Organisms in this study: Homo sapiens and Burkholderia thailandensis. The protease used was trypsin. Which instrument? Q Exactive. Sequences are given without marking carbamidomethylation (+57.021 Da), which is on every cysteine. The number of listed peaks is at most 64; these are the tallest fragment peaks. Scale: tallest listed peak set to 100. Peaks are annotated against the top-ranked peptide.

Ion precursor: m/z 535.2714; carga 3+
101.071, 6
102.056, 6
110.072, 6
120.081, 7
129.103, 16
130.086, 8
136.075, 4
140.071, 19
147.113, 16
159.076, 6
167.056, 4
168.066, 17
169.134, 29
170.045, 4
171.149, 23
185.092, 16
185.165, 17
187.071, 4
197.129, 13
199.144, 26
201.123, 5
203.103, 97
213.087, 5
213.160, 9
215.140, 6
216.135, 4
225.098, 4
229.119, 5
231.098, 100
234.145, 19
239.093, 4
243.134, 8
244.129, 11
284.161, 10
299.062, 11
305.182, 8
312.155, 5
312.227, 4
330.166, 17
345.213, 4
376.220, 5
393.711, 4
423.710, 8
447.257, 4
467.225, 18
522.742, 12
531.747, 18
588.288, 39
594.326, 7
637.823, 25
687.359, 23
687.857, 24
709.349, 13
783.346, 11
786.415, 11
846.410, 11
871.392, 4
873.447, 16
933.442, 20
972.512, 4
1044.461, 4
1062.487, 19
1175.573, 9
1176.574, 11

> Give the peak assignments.
147.113  y1
234.145  y2
305.182  y3
376.220  y4
447.257  y5
594.326  y6
709.349  y7
846.410  y8
423.710  y8(2+)
933.442  y9
467.225  y9(2+)
1062.487  y10
531.747  y10(2+)
1175.573  y11
588.288  y11(2+)
637.823  y12(2+)
687.359  y13(2+)
231.098  b2
330.166  b3
129.103  y1-H2O
130.086  y1-NH3
216.135  y2-H2O
522.742  y10-H2O(2+)
213.087  b2-H2O
312.155  b3-H2O
203.103  a2
159.076  internal AS
171.149  internal VV-CO
185.165  internal VI-CO
199.144  internal VV
201.123  internal EV-CO
213.160  internal VI
215.140  internal IE-CO
225.098  internal SH
229.119  internal EV
243.134  internal IE
312.227  internal VVI
102.056  Imm-E
110.072  Imm-H
120.081  Imm-F
687.857  y13(2+) isotope
1176.574  y11 isotope

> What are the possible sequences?
TEVVIESHDFAAASK (prob. 0.99)

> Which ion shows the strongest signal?
mz=231.098; ion=b2; description=the first 2 residues (TE), charge 1+

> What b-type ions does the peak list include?
b2 and b3.

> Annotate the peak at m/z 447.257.
The m/z 447.257 peak is y5, meaning the last 5 residues (AAASK), charge 1+.